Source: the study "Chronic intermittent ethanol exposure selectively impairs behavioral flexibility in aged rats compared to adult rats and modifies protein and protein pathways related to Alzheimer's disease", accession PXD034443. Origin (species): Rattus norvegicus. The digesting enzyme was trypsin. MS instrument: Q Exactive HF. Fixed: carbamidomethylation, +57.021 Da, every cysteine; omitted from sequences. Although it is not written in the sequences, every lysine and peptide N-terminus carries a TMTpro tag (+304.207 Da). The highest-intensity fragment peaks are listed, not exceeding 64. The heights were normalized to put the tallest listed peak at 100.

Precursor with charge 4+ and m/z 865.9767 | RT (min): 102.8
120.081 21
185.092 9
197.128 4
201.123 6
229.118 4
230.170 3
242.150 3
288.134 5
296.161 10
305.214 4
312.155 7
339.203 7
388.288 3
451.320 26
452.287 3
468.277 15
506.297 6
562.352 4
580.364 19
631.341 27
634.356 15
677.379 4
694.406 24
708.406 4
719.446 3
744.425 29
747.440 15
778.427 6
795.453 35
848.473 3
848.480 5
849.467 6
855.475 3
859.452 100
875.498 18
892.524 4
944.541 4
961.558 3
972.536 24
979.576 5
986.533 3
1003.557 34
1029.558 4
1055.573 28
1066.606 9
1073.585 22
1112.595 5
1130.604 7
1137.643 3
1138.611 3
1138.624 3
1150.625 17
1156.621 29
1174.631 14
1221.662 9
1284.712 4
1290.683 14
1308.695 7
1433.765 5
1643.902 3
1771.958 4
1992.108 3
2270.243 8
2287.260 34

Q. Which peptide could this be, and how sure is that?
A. YYLDITTPPTPLQLQQFASLATNEK
Match confidence: 99%

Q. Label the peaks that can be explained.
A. F immonium at 120.081; int(SL) at 201.123; int(LD) at 229.118; int(LQ) at 242.150; int(TPP) at 296.161; intact tag at 305.214; int(PLQ) at 339.203; y1 at 451.320; int(PLQL) at 452.287; b1 at 468.277; int(PPTPL) at 506.297; y2-H2O at 562.352; y2 at 580.364; b2 at 631.341; int(PPTPLQ) at 634.356; y3-NH3 at 677.379; y3 at 694.406; int(PLQLQQ) at 708.406; b3 at 744.425; y4-NH3 at 778.427; y4 at 795.453; y5-H2O at 848.480; y5-NH3 at 849.467; b4 at 859.452; a5 at 944.541; y6-H2O at 961.558; b5 at 972.536; y6 at 979.576; b6-H2O at 1055.573; y7 at 1066.606; b6 at 1073.585; y8 at 1137.643; b7-H2O at 1156.621; b7 at 1174.631; y9 at 1284.712; y15 at 1992.108; y18-NH3 at 2270.243; y18 at 2287.260

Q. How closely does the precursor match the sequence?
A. The deviation from the calculated m/z of 865.9769 is -0.3 ppm.